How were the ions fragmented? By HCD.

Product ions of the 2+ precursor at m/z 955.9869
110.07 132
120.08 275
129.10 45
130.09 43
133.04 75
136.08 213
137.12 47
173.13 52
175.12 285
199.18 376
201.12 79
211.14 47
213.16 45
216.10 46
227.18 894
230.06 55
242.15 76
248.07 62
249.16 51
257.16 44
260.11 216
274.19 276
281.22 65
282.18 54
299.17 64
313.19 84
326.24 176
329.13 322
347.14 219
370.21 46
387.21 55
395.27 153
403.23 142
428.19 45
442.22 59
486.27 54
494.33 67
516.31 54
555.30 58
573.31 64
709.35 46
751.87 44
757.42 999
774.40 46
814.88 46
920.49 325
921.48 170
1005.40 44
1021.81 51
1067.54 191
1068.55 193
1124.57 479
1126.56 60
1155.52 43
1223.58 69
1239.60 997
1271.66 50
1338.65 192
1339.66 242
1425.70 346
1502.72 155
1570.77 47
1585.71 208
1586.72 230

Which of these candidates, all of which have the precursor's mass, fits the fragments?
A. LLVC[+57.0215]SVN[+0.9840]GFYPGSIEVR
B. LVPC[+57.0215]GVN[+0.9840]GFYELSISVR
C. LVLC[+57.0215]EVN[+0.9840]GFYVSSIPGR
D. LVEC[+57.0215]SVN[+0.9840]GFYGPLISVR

A; LLVC[+57.0215]SVN[+0.9840]GFYPGSIEVR. Ion types: b and y; matched: 16 for A, 3 for B, 6 for C and 3 for D.

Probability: 0.99
Ion assignments: [(120.08, "F immonium"), (133.04, "C(cam) immonium"), (136.08, "Y immonium"), (173.13, "int SI-CO"), (175.12, "y1"), (199.18, "a2"), (201.12, "int SI"), (213.16, "int LV"), (227.18, "b2"), (230.06, "int C[+57.0215]S-H2O"), (248.07, "int C[+57.0215]S"), (257.16, "y2-NH3"), (260.11, "int VC[+57.0215]"), (274.19, "y2"), (326.24, "b3"), (329.13, "int VC[+57.0215]S-H2O"), (347.14, "int VC[+57.0215]S"), (403.23, "y3"), (486.27, "b4"), (516.31, "y4"), (555.30, "b5-H2O"), (573.31, "b5"), (757.42, "y7"), (920.49, "y8"), (1067.54, "y9"), (1068.55, "y9 isotope"), (1124.57, "y10"), (1239.60, "y11"), (1338.65, "y12"), (1339.66, "y12 isotope"), (1425.70, "y13"), (1585.71, "y14"), (1586.72, "y14 isotope")]